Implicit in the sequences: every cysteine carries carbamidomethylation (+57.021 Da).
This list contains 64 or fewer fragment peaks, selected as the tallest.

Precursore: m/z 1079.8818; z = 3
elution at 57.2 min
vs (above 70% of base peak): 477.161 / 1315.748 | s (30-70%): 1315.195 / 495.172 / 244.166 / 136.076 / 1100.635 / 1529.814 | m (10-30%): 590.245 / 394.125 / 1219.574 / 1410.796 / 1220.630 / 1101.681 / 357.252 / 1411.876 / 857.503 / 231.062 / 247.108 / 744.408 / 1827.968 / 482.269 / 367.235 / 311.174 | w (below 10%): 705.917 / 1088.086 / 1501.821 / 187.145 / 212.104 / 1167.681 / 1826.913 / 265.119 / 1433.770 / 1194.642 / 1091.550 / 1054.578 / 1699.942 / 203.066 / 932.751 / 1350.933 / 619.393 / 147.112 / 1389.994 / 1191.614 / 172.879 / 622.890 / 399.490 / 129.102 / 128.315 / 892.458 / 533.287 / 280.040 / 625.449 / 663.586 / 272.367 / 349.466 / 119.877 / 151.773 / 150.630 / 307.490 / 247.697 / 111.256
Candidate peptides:
- DDYTIPDEYRIGPYQPNVPVGIDYVIPK selected as M+1 [90%]
Mods: none; Chemical formula: C150H222N34O46; Calculated monoisotopic mass: 3235.6077 Da; Protein match: Matrin-3 (MATR3, P43243)
Annotated peaks: 147.112 [y(1) +K], 244.166 [y(2) +P], 357.252 [y(3) +I], 619.393 [y(5) +YV], 1100.635 [y(10)], 1410.796 [y(13) +PNV], 705.917 [y(13)++], 1315.195 [y(23)++], 231.062 [b(2) +DD], 394.125 [b(3) +Y], 495.172 [b(4) +T], 129.102 [y(1)-H2O], 1054.578 [y(19)-NH3++], 477.161 [b(4)-H2O], 590.245 [b(5)-H2O], 203.066 [a(2)], 212.104 [PN internal], 247.108 [YT-H2O internal], 265.119 [YT internal], 311.174 [PNV internal], 367.235 [PVGI internal], 136.076 [Y immonium]

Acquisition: Taxonomy: Homo sapiens. The digest was prepared with trypsin. Peptide fragmentation: HCD.